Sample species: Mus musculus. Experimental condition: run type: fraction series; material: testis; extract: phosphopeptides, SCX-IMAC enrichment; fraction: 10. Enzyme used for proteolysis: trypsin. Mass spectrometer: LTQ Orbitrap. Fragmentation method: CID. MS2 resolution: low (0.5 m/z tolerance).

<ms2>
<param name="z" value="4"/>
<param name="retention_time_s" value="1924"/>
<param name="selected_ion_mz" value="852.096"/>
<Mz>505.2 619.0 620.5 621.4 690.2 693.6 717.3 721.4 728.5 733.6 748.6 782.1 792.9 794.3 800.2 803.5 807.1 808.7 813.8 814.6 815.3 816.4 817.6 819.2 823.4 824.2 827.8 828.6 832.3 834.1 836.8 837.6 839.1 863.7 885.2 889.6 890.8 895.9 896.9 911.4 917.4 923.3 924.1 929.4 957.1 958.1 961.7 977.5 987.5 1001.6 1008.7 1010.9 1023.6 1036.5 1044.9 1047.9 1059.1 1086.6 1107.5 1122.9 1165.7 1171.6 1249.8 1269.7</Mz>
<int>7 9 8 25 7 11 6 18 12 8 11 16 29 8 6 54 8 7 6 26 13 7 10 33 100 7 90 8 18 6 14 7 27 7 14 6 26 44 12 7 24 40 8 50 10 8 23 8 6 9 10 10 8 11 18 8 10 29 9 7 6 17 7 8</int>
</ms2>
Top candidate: TKEYVS[Phospho]NDATQS[Phospho]DDEEKLQSQQTDTDGGR [40%]; or TKEYVSNDAT[Phospho]QS[Phospho]DDEEKLQSQQTDTDGGR [20%]; or TKEYVS[Phospho]NDAT[Phospho]QSDDEEKLQSQQTDTDGGR [10%]; or TKEYVS[Phospho]NDATQSDDEEKLQS[Phospho]QQTDTDGGR [5%]; or anything else [25%]
Peak labels for the first candidate:
- y6, 620.5
- b5, 621.4
- b6-H3PO4, 690.2
- y13++, 717.3
- y7, 721.4
- y14++, 782.1
- b13++, 800.2
- p-H3PO4++++, 827.8
- y8-NH3, 832.3
- b22+++, 895.9
- y24+++ or b23+++, 929.4
- y17++, 961.7
- y9, 977.5
- y18++, 1044.9
- b18++, 1107.5
- b19-H3PO4++, 1122.9
- b19++ or b10-H2O, 1171.6